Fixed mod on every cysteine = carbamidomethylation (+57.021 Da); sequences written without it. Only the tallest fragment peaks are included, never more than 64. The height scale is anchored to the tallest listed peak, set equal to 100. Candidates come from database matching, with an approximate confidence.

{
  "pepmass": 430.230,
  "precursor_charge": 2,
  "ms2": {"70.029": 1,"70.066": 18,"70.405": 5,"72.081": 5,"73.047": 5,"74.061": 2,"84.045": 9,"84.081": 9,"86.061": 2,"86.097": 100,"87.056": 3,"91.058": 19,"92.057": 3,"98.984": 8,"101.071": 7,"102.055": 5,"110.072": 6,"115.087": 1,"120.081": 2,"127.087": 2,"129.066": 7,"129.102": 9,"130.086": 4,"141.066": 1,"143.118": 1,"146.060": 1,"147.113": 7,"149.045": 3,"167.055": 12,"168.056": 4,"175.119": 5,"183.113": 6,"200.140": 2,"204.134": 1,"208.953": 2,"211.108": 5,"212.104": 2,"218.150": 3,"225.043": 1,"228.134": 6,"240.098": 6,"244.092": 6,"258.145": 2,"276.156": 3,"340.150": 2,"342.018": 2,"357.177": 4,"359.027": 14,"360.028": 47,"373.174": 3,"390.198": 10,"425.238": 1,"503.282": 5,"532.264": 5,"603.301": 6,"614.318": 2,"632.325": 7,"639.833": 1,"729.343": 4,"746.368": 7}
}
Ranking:
#1 LNEINEK (secure)
Modified residues: none
Formula: C36H62N10O14
Calculated monoisotopic mass: 858.4447 Da
Matched intensity: 48%
Bond coverage: 6 of 6
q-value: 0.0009
Source protein: Carbamoyl-phosphate synthase [ammonia], mitochondrial (CPS1, P31327)
Taxon: Homo sapiens
Precursor neutral mass: 858.445 Da
Residues the ladder does not order: none
Peak identities:
imm L/I 86.097
y3+ 390.198
imm K-NH3 84.081
imm E-H2O 84.045
y1-H2O+ 129.102
y6+ 746.368
y5+ 632.325
y1+ 147.113
b2+ 228.134
imm E 102.055
y4+ 503.282
b2-NH3+ 211.108
y1-NH3+ 130.086
y6-NH3+ 729.343
b3+ 357.177
y2+ 276.156
imm N 87.056
y3-NH3+ 373.174
b3-NH3+ 340.150
a2+ 200.140
y5-H2O+ 614.318
y2-H2O+ 258.145

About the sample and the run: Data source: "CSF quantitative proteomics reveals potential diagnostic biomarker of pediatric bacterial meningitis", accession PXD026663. The sample derives from Homo sapiens. Experimental condition: material: cerebrospinal fluid. Digestion of the proteins employed trypsin. Measured on Q Exactive. Fragment peaks have been charge-reduced to 1+ wherever their charge could be determined.